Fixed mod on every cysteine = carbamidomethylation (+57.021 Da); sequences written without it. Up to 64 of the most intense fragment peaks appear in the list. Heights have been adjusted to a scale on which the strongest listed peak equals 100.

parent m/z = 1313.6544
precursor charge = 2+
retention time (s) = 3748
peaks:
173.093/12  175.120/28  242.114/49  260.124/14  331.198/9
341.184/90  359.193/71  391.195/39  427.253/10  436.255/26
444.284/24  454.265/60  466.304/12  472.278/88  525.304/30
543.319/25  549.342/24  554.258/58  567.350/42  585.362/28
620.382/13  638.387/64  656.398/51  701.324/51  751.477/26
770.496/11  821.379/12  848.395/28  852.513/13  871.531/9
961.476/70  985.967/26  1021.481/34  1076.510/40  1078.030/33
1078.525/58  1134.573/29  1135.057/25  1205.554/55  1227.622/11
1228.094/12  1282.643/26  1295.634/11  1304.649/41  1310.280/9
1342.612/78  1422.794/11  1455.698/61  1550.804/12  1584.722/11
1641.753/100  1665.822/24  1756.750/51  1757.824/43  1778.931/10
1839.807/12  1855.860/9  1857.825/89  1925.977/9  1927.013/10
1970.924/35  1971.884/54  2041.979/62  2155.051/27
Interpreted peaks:
* 173.093 = b2
* 175.120 = y1
* 242.114 = b3-H2O
* 260.124 = b3
* 331.198 = a4
* 341.184 = b4-H2O
* 359.193 = b4
* 391.195 = y3
* 444.284 = a5
* 454.265 = b5-H2O
* 472.278 = b5
* 554.258 = y4
* 567.350 = b6-H2O
* 585.362 = b6
* 638.387 = b7-H2O
* 656.398 = b7
* 701.324 = y5
* 751.477 = b8-H2O
* 821.379 = y13²⁺
* 848.395 = y6
* 852.513 = b9-H2O
* 961.476 = y7
* 985.967 = y16²⁺
* 1021.481 = y17²⁺
* 1076.510 = y8
* 1078.030 = y18²⁺
* 1078.525 = y18²⁺ 13C
* 1134.573 = y19²⁺
* 1205.554 = y9
* 1227.622 = y21²⁺
* 1304.649 = precursor-H2O²⁺
* 1342.612 = y10
* 1455.698 = y11
* 1550.804 = b15
* 1584.722 = y12
* 1641.753 = y13
* 1665.822 = b16
* 1756.750 = y14
* 1778.931 = b17
* 1839.807 = y15-H2O
* 1857.825 = y15
* 1925.977 = b18
* 1970.924 = y16
* 2041.979 = y17
* 2155.051 = y18
Suggested sequence: TASVIIALTDGELHEDLFFYSER
Confidence: 99%
Calculated monoisotopic mass: 2625.2962 Da | Protein match: Anthrax toxin receptor 1 (ANTXR1, Q9H6X2) | Protein's organism: Homo sapiens | Order taken from the database: T1-A2, S21-E22

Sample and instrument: The biological material was derived from Homo sapiens. The protease used was trypsin. Spectra were acquired by HCD fragmentation.